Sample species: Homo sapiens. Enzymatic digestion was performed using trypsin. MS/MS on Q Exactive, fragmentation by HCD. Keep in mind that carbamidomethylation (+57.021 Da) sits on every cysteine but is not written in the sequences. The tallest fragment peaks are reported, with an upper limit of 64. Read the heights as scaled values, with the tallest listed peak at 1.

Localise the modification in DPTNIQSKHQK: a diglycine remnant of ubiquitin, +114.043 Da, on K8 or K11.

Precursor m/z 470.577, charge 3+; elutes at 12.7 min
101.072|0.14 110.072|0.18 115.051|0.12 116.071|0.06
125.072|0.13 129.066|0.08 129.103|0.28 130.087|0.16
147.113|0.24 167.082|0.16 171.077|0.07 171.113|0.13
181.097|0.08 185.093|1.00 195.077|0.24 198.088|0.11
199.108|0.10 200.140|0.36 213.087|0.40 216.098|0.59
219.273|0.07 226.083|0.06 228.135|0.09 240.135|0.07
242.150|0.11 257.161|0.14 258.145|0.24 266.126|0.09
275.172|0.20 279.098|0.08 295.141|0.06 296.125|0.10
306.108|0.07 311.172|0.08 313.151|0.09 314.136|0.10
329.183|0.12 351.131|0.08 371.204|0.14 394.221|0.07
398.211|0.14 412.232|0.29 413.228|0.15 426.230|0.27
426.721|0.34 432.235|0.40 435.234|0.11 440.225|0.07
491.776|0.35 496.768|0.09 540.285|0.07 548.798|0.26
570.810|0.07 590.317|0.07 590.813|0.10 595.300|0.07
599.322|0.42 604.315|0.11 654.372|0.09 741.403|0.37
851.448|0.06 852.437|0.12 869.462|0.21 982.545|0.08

Compatible with y1+ at 147.113, y2+ at 275.172 and y3+ at 412.232: K8. Not compatible: K11. The position is K8, as in DPTNIQSK[+114.0429]HQK.

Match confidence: confident, 99%
Annotation:
101.072	imm Q
110.072	imm H
129.103	y1-H2O+
130.087	y1-NH3+
147.113	y1+
171.113	internal PT-CO
181.097	internal PT-H2O
185.093	a2+
195.077	b2-H2O+
198.088	internal TN-H2O
199.108	internal PT
200.140	internal NI-CO
213.087	b2+
216.098	internal TN
228.135	internal NI
242.150	internal IQ
257.161	y2-H2O+
258.145	y2-NH3+
266.126	internal HQ
275.172	y2+
295.141	internal PTN-H2O
296.125	b3-H2O+
311.172	internal TNI-H2O
313.151	internal PTN
314.136	b3+
329.183	internal TNI
371.204	y5++
394.221	y3-H2O+
412.232	y3+
426.230	y6-H2O++
426.721	y6-NH3++
432.235	y10+++
435.234	y6++
491.776	y7++
540.285	y8-NH3++
548.798	y8++
590.317	y9-H2O++
590.813	y9-NH3++
595.300	internal QSK[+114.0429]H
599.322	y9++
654.372	y4+
741.403	y5+
851.448	y6-H2O+
852.437	y6-NH3+
869.462	y6+
982.545	y7+